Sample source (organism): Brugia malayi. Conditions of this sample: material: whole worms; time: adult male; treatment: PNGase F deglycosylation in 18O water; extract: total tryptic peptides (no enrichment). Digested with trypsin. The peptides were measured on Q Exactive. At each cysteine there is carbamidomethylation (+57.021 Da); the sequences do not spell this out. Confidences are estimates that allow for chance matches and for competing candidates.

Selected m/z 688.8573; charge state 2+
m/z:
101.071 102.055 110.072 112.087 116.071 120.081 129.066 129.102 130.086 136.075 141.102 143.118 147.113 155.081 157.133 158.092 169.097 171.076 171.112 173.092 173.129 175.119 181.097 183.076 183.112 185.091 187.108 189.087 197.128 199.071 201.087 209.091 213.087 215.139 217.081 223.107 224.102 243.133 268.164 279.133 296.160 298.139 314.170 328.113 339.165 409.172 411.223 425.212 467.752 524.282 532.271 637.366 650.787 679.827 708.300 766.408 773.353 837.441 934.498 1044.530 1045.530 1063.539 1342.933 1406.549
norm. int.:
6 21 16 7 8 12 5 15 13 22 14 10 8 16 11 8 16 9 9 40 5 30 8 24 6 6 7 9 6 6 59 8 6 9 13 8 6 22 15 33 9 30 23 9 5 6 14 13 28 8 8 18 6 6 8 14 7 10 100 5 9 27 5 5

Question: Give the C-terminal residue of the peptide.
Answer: R = arginine.

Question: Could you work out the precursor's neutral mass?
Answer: Computed: 1375.700 Da. Method: (m/z − 1.00728) × 2.

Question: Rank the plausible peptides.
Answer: EAIEPAELVSYR, probability 0.99

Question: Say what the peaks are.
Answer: a_1 = 102.06 | imm(R-NH3) = 112.09 | imm(Y) = 136.08 | PA-CO internal = 141.10 | y_1-NH3 = 158.09 | PA internal = 169.10 | a_2 = 173.09 | y_1 = 175.12 | b_2-H2O = 183.08 | VS internal = 187.11 | b_2 = 201.09 | IE-CO internal = 215.14 | IE internal = 243.13 | b_3-H2O = 296.16 | EPA internal = 298.14 | b_3 = 314.17 | AIEP internal = 411.22 | y_3 = 425.21 | y_8++ = 467.75 | y_4 = 524.28 | y_9++ = 532.27 | y_5 = 637.37 | y_6 = 766.41 | y_7 = 837.44 | y_8 = 934.50 | y_9-H2O = 1045.53 | y_9 = 1063.54

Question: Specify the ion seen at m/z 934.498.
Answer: mz=934.498; ion=y_8; description=the last 8 residues (PAELVSYR), charge 1+

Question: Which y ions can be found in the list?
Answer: y1, y3, y4, y5, y6, y7, y8 and y9.

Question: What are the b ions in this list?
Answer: b2 and b3.